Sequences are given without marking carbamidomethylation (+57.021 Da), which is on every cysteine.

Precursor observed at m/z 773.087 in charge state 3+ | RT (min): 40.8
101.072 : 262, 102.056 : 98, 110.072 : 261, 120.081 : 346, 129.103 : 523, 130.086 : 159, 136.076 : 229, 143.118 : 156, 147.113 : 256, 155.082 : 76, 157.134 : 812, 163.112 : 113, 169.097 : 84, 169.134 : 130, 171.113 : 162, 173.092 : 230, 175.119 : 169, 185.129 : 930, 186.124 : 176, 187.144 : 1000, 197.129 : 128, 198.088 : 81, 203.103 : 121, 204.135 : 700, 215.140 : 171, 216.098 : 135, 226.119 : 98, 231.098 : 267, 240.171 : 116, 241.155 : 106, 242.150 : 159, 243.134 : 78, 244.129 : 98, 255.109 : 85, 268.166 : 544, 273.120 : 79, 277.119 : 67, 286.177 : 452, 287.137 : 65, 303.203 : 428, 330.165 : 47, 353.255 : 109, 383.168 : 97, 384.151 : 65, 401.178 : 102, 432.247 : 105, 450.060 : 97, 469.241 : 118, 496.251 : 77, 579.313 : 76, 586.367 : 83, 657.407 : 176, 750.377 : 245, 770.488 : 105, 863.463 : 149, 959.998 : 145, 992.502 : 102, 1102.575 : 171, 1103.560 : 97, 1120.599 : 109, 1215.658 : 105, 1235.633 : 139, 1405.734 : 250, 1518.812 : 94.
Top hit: LATLGGSQALGLDKEIGNFEVGK [very strong]
PTMs: none
Formula: C102H169N27O34
Calculated monoisotopic mass: 2316.2325 Da
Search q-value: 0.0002
Peaks accounted for: immonium Q (101.072); immonium E (102.056); immonium F (120.081); y1-H2O (129.103); y1-NH3 (130.086); int. LG-CO (143.118); y1 (147.113); int. AT-H2O (155.082); a2 (157.134); int. LG (171.113); int. AT (173.092); b2 (185.129); y2-H2O (186.124); int. TL-CO (187.144); int. TL-H2O (197.129); int. SQ-H2O (198.088); y2 (204.135); int. TL (215.140); int. SQ (216.098); int. ALG (242.150); int. EI (243.134); int. DK (244.129); int. GSQ-H2O (255.109); b3-H2O (268.166); int. GSQ (273.120); int. FE (277.119); b3 (286.177); int. SQA (287.137); y3 (303.203); y4 (432.247); y5 (579.313); y7 (750.377); y8 (863.463); y19++ (959.998); y9 (992.502); y22++ (1102.575); y10 (1120.599); y11 (1235.633); y13 (1405.734); y14 (1518.812)

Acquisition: In terms of species, the sample is from Equus caballus. Conditions of this sample: material: synovial fluid; extract: native (no depletion). The digesting enzyme was trypsin. The instrument used was Q Exactive.